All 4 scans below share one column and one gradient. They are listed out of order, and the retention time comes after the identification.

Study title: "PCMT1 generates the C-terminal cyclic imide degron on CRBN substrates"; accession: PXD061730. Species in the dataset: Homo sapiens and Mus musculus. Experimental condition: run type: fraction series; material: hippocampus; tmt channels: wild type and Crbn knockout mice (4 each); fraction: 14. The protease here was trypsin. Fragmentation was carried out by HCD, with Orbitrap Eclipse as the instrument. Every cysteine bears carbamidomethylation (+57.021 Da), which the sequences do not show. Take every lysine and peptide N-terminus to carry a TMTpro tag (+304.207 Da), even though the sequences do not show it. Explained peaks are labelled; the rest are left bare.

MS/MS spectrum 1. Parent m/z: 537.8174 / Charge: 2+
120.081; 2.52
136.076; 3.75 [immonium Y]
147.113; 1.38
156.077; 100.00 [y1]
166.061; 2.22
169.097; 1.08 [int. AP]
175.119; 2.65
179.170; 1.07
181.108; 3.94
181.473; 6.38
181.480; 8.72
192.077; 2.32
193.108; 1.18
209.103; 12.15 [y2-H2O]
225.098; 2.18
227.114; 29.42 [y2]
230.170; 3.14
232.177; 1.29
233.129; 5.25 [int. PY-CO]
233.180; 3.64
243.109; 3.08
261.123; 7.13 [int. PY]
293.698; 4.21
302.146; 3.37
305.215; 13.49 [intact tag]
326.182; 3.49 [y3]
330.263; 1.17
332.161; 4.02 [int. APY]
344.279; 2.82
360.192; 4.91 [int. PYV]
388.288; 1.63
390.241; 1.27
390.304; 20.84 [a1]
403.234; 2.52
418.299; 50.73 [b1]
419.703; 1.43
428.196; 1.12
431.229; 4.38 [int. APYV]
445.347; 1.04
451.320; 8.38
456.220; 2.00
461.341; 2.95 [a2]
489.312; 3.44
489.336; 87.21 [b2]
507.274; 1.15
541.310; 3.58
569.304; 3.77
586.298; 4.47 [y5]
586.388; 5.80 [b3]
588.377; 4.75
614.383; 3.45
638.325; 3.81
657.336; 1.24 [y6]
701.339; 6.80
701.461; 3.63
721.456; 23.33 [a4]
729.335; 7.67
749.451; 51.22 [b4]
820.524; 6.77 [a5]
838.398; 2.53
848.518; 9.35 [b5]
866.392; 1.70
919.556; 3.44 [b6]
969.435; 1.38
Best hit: IAPYVAH (secure)
Retention time: 79.4 min

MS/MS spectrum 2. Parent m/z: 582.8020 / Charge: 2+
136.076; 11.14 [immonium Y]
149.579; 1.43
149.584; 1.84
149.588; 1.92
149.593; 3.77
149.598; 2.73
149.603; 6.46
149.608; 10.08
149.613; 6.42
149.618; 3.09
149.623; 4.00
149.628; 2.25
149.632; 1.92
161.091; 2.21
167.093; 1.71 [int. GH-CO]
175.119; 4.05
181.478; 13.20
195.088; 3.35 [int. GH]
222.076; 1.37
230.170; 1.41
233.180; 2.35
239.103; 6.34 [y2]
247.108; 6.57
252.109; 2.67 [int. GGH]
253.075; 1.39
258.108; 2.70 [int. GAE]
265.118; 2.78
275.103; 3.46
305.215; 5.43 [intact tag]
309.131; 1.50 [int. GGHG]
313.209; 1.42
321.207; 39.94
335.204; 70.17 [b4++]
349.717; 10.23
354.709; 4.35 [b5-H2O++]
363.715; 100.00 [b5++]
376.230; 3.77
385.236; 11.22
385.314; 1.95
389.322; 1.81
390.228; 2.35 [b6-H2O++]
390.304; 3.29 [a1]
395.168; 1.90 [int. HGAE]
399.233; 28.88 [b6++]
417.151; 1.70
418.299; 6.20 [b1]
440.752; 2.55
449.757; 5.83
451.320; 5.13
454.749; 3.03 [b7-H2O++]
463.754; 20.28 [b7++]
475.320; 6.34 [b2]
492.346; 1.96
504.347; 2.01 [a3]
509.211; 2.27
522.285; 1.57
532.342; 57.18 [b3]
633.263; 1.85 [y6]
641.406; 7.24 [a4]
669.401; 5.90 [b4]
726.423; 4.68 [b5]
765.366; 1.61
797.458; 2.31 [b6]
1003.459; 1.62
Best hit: IGGHGAEYG (secure)
Retention time: 60.4 min

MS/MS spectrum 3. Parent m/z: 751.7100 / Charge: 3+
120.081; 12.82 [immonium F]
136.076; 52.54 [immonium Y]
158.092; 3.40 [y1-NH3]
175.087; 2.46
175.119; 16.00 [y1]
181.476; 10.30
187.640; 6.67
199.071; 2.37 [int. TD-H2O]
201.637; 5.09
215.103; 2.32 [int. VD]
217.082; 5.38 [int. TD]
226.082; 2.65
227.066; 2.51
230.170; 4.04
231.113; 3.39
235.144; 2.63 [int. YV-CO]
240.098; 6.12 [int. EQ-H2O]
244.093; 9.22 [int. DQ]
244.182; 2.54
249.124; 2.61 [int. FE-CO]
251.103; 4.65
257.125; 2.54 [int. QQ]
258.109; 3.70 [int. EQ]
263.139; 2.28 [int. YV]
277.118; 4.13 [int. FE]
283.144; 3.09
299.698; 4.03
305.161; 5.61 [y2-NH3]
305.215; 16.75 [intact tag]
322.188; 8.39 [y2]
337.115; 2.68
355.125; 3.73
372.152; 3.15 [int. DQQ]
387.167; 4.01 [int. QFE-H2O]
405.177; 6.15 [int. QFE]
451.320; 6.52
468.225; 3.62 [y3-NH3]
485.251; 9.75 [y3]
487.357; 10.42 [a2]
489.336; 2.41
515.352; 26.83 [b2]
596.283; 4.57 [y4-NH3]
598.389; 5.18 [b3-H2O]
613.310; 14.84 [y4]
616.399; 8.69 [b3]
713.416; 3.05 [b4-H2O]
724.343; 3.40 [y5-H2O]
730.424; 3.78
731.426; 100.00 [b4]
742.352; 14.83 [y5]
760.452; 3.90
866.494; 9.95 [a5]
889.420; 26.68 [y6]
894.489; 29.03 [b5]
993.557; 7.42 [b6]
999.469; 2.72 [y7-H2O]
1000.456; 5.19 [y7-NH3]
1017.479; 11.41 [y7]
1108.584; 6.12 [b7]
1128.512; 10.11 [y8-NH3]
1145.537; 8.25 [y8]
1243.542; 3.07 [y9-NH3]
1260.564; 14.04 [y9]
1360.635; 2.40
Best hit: PITDYVDQQFEQYFR (secure)
Retention time: 158.5 min

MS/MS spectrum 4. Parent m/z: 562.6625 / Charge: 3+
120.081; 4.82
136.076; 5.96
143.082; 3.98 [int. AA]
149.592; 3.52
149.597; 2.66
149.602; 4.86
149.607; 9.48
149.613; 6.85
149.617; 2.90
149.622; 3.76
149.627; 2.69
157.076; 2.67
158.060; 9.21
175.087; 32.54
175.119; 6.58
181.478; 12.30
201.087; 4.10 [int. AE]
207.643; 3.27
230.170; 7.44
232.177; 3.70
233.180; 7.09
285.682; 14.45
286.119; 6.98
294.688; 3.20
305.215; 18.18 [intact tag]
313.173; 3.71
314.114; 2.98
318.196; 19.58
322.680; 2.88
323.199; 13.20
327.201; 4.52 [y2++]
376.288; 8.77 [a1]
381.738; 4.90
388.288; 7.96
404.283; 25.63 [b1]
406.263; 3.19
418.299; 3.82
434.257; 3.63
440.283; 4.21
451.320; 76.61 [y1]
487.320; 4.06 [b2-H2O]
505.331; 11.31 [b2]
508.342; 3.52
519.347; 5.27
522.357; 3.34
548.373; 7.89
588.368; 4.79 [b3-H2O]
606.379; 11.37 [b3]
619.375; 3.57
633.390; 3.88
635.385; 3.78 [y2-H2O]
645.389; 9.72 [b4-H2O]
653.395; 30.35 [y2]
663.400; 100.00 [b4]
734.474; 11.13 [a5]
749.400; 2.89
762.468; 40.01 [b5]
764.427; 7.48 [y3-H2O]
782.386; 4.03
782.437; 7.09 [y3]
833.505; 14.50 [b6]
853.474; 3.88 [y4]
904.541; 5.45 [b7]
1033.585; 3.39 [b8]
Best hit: VTTGVAAEW(ox)K (probable)
Retention time: 96.6 min